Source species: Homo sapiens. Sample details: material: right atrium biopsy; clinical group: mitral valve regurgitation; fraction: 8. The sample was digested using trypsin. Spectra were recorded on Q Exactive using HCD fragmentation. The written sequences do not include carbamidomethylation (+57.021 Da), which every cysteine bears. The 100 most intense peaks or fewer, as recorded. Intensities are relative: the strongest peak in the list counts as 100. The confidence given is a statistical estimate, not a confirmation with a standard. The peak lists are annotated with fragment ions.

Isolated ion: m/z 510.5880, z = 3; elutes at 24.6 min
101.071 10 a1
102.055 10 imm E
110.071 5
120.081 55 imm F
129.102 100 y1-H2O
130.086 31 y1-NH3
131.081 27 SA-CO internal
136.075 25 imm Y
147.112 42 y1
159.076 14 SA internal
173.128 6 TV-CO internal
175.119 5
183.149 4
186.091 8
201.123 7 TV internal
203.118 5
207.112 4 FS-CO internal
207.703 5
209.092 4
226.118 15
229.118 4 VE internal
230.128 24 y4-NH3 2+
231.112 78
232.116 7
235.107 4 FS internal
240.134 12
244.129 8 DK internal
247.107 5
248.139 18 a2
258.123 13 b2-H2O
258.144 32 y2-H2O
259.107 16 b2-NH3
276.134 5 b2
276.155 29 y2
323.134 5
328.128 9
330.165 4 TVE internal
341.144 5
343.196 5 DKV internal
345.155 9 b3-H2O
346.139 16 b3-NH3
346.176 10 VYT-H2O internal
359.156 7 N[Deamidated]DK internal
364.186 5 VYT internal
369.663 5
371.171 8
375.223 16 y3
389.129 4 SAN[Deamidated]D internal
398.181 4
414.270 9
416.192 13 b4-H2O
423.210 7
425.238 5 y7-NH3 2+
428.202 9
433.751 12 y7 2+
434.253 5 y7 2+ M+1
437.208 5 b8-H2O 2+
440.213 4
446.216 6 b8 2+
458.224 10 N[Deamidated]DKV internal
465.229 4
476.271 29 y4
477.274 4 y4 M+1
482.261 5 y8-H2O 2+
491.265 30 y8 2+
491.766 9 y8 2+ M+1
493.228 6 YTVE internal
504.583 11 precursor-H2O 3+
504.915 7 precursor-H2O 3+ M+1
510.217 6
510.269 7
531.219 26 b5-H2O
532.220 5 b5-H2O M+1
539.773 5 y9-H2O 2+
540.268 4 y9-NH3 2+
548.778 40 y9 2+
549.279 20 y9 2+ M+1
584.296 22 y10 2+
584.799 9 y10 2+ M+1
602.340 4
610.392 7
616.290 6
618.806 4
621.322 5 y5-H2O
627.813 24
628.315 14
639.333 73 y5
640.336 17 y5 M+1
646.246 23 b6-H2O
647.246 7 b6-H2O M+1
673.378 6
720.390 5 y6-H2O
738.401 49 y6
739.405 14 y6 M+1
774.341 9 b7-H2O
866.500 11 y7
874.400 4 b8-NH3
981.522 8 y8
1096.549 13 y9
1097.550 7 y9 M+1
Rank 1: QFSAN[Deamidated]DKVYTVEK 99%
Modifications: deamidation on N5
Monoisotopic mass: 1528.7409 Da
Precursor mass error: +0.8 ppm
Protein match: Phosphoglucomutase-1 (PGM1, P36871)
Protein positions: 458-470
Order taken from the database: Q1-F2